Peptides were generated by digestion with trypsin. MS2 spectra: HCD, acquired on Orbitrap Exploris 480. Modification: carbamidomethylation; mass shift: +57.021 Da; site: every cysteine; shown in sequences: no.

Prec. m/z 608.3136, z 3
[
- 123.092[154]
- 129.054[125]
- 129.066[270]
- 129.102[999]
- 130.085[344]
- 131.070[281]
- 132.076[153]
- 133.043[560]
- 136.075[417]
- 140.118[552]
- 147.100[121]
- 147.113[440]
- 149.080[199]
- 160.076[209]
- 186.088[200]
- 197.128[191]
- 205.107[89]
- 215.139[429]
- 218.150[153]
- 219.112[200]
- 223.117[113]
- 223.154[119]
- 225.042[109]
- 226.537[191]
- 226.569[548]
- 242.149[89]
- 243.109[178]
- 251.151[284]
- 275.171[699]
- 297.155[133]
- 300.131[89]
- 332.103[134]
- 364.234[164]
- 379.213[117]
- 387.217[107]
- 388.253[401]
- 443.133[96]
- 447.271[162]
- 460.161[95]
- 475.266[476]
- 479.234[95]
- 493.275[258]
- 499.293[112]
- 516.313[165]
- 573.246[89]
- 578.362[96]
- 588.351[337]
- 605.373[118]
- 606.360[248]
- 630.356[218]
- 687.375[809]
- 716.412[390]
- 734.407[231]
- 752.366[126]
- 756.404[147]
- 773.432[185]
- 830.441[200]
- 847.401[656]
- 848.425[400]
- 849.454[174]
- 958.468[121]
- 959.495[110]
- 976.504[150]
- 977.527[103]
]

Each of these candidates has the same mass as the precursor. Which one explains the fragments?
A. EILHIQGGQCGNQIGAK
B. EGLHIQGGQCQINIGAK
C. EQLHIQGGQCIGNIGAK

Best fit: A
In terms of matched b and y ions, the counts are 12 for A, 5 for B and 4 for C.

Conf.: almost certain
What each peak is:
129.102  y1-H2O+
687.375  y7+
275.171  y3+
847.401  y8+
133.043  immonium C(cam)
475.266  b4-H2O+
147.113  y1+
215.139  a2+
388.253  y4+
716.412  b6-H2O+
130.085  y1-NH3+
588.351  b5-H2O+
251.151  int. LH
129.066  int. GA
493.275  b4+
606.360  b5+
734.407  b6+
630.356  y6+
186.088  int. QG
830.441  b8-H2O+
773.432  b7-H2O+
243.109  int. NQ
516.313  y5+
364.234  int. ILH
218.150  y2+
976.504  b9+
332.103  int. CGN
223.154  int. LH-CO
499.293  y5-NH3+
959.495  b9-NH3+
387.217  b7-H2O++
578.362  a5+
460.161  int. QCGN
242.149  int. IQ
300.131  int. GNQ